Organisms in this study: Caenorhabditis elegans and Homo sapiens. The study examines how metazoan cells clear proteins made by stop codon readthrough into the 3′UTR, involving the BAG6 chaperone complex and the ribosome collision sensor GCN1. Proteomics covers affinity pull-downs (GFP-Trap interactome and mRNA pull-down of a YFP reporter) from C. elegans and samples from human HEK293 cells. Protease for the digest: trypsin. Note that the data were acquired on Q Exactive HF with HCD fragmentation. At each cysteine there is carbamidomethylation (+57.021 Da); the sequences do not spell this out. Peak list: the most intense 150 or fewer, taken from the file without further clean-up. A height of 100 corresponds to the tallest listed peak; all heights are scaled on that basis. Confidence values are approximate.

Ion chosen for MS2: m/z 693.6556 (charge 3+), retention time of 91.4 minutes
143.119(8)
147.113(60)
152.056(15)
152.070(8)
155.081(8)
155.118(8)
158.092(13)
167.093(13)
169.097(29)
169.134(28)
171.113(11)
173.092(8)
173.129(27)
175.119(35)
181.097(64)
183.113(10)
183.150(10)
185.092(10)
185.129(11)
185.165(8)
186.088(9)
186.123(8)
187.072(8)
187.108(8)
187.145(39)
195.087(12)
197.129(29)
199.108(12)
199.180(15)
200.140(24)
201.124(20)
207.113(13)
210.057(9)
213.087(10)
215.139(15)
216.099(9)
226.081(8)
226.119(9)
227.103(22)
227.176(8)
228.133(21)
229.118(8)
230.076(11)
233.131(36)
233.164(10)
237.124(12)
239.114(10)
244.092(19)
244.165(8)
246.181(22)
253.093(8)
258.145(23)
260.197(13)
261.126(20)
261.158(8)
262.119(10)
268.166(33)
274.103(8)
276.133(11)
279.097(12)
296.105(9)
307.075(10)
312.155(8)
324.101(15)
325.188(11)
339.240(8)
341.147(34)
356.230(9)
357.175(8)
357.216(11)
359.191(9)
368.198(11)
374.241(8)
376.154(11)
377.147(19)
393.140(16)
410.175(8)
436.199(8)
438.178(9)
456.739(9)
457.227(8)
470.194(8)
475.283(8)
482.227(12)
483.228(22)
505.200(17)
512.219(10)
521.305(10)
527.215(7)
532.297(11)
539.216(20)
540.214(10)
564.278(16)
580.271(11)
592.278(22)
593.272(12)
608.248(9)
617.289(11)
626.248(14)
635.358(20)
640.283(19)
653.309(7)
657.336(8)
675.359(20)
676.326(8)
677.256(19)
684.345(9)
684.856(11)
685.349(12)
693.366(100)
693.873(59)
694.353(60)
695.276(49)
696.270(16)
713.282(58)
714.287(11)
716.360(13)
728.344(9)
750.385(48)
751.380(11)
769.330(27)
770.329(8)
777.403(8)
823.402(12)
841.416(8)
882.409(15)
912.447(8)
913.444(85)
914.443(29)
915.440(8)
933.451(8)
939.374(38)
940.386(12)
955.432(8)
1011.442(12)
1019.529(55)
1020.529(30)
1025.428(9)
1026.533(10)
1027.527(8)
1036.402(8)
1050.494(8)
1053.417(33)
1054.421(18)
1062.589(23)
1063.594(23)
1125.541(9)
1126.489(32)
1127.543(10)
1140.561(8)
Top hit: NADHTSSPENIYDNFQVK [0.99]
Mods: none
Molecular formula: C89H131N25O33
Precursor mass error: +5.2 ppm
Explained intensity: 30%
Bonds covered: 14 of 17
Protein: ABC transporter ced-7 (ced-7, P34358)
Taxon: Caenorhabditis elegans
Measured neutral mass: 2077.945 Da
Fragment ions: {"147.11": "y1+", "246.18": "y2+", "374.24": "y3+", "521.31": "y4+", "261.16": "y4++", "635.36": "y5+", "750.39": "y6+", "913.44": "y7+", "457.23": "y7++", "1026.53": "y8+", "1140.56": "y9+", "186.09": "b2+", "438.18": "b4+", "539.22": "b5+", "626.25": "b6+", "713.28": "b7+", "939.37": "b9+", "470.19": "b9++", "1053.42": "b10+", "527.22": "b10++", "356.23": "y3-H2O+", "357.22": "y3-NH3+", "608.25": "b6-H2O+", "695.28": "b7-H2O+", "696.27": "b7-NH3+", "1036.40": "b10-NH3+", "158.09": "a2+", "410.18": "a4+", "1025.43": "a10+", "341.15": "int. PEN", "357.18": "int. ENI", "377.15": "int. DNF", "393.14": "int. YDN", "617.29": "int. PENIY", "540.21": "b5+ M+1", "714.29": "b7+ M+1", "914.44": "y7+ M+1", "915.44": "y7+ M+2", "1054.42": "b10+ M+1"}